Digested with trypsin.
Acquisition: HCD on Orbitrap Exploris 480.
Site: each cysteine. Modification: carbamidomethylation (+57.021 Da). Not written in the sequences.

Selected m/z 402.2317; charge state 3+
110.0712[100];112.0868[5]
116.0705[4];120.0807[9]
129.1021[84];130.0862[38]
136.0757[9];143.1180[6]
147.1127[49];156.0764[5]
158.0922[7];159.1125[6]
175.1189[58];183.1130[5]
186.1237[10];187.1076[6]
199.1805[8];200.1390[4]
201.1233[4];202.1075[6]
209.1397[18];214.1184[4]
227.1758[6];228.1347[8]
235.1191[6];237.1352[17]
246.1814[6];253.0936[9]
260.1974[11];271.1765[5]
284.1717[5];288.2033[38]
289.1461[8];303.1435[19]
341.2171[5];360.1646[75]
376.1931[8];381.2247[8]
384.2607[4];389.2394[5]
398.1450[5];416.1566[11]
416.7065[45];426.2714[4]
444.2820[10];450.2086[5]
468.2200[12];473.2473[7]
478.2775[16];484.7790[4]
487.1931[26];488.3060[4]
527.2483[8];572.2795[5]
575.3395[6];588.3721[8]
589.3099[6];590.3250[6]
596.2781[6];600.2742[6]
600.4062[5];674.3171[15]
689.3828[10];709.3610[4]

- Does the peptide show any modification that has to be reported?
  No, none.

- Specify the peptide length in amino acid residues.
  11 amino acid residues.

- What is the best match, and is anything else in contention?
  HVSSGHNLLIK
Reliability: very strong, 99%
Lower-ranked matches: none

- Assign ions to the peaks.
  immonium H	110.0712
y_1-H2O	129.1021
b_7²⁺	360.1646
y_1	147.1127
b_8²⁺	416.7065
y_1-NH3	130.0862
b_6²⁺	303.1435
a_2	209.1397
b_2	237.1352
HNLL internal	478.2775
b_5	468.2200
y_2	260.1974
LL-CO internal	199.1805
NL internal	228.1347
b_9²⁺	473.2473
VS internal	187.1076
VS-CO internal	159.1125
LL internal	227.1758
y_5	600.4062
b_5-H2O	450.2086
NLL internal	341.2171
NL-CO internal	200.1390
y_9²⁺	484.7790

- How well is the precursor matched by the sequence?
  The calculated value is m/z 402.2314, and the resulting error is +0.7 ppm.